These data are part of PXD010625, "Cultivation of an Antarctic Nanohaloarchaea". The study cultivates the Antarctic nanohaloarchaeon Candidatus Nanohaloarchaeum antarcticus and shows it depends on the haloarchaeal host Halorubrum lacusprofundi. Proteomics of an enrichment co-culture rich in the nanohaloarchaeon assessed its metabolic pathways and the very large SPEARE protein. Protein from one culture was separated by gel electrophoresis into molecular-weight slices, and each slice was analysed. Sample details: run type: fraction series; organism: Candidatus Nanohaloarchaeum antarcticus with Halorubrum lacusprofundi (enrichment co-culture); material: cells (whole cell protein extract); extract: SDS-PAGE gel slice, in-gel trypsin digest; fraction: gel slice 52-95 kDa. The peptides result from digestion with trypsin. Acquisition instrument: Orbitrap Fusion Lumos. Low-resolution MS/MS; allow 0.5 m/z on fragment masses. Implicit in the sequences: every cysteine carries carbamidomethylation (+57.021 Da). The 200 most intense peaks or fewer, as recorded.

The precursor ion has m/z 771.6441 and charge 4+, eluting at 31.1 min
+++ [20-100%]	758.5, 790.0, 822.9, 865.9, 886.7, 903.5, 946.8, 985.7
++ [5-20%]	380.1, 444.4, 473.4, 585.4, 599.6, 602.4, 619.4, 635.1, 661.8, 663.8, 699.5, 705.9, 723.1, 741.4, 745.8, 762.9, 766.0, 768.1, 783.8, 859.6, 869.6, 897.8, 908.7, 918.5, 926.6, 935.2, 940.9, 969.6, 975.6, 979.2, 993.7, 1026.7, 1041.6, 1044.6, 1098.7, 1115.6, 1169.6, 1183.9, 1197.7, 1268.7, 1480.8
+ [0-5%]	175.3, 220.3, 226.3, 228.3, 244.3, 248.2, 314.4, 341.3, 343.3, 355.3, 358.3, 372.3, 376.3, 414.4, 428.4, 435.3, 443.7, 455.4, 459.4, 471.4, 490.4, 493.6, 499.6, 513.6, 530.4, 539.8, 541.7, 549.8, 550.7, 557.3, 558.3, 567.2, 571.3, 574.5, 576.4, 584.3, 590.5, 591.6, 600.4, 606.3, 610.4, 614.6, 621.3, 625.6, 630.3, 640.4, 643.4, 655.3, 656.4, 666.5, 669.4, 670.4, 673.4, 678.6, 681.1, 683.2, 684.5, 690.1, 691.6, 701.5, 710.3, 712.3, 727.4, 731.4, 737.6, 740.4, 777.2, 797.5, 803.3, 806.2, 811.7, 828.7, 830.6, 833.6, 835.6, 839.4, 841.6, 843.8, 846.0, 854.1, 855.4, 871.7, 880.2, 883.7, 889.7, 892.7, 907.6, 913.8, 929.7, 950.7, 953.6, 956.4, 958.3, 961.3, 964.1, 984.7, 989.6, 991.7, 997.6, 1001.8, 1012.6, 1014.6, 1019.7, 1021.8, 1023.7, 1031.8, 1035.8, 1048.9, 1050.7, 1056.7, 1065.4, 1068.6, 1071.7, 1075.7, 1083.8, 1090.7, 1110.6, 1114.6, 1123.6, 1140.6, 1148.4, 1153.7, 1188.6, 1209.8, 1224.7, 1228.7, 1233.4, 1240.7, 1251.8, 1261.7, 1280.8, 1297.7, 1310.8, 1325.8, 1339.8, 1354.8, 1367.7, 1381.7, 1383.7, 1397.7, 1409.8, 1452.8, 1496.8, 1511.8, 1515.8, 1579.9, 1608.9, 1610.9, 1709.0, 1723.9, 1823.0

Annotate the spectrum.
590.5 = y6 | 758.5 = y8 | 886.7 = y9 | 985.7 = y10 | 1098.7 = y11 | 1197.7 = y12 | 1268.7 = y13 | 1511.8 = y16 | 661.8 = y20+++ | 1083.8 = y22++ | 723.1 = y22+++ | 766.0 = y23+++ | 1233.4 = y25++ | 865.9 = y26+++ | 903.5 = y27+++ | 975.6 = y29+++ | 248.2 = b2 | 376.3 = b3 | 490.4 = b4 | 619.4 = b5 | 918.5 = b8 | 908.7 = b17++ | 993.7 = b19++ | 935.2 = b18-H2O++ | 220.3 = a2 | 822.9 = b15++ or y25+++ | 969.6 = y29-H2O+++ or y29-NH3+++ | 591.6 = y6 iso1

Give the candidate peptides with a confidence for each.
CSQNEVAEALREQGADGAVIVKPAGSASIR, 0.99

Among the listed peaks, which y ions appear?
y6, y8, y9, y10, y11, y12, y13, y16, y20, y22, y23, y25, y26, y27 and y29.

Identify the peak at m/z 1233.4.
The annotation at m/z 1233.4 is y25++, which stands for the last 25 residues (VAEALREQGADGAVIVKPAGSASIR), charge 2+.

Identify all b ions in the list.
b2, b3, b4, b5, b8, b17 and b19.

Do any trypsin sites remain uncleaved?
1 left uncut: after R11.